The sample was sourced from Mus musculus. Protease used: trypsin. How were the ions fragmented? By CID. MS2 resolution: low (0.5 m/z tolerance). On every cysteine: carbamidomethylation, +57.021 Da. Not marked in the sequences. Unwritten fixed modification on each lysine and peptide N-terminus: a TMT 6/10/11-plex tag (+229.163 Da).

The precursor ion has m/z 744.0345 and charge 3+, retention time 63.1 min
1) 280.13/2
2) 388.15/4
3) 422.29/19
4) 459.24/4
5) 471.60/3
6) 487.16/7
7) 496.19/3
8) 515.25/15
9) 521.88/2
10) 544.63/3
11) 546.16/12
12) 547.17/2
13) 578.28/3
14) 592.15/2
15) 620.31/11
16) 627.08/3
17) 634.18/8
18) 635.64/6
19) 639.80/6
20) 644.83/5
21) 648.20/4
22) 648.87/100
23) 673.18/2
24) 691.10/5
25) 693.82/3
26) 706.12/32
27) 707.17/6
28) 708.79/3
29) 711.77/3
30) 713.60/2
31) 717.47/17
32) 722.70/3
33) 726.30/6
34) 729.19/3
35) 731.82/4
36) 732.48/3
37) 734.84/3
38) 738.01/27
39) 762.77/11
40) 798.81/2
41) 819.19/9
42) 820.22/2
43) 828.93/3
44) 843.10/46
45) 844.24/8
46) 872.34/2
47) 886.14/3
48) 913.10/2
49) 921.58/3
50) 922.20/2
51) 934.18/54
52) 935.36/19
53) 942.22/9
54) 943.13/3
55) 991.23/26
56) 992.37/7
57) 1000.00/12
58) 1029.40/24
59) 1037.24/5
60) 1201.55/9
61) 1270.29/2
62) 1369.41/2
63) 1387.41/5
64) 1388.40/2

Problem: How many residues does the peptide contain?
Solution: Peptide length = 19 residues.

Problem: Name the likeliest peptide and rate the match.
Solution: EQFGQDGPISVHCSAGVGR [0.99]

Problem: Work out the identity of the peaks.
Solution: 388.15 = y4, 422.29 = y8²⁺, 471.60 = y9²⁺, 487.16 = b2, 515.25 = y10²⁺, 546.16 = y6, 547.17 = y6 M+1, 620.31 = y12²⁺, 634.18 = b3, 644.83 = b10²⁺, 648.87 = y13²⁺, 673.18 = b4-H2O, 691.10 = b4, 706.12 = y7, 707.17 = y7 M+1, 738.01 = precursor-H2O³⁺, 762.77 = b12²⁺, 798.81 = y16²⁺, 819.19 = b5, 820.22 = b5 M+1, 843.10 = y8, 844.24 = y8 M+1, 872.34 = y17²⁺, 886.14 = b14²⁺, 934.18 = b6, 935.36 = b6 M+1, 942.22 = y9, 943.13 = y9 M+1, 991.23 = b7, 992.37 = b7 M+1, 1000.00 = b17²⁺, 1029.40 = y10, 1201.55 = b9, 1387.41 = b11, 1388.40 = b11 M+1

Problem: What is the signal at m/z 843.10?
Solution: Peak at m/z 843.10, assigned y8: the last 8 residues (HCSAGVGR), charge 1+.

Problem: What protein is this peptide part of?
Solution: Receptor-type tyrosine-protein phosphatase S (Ptprs, B0V2N1), residues 1827 to 1845; the same sequence is also encoded elsewhere (other genes: 1).

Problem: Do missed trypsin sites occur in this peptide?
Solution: None were missed.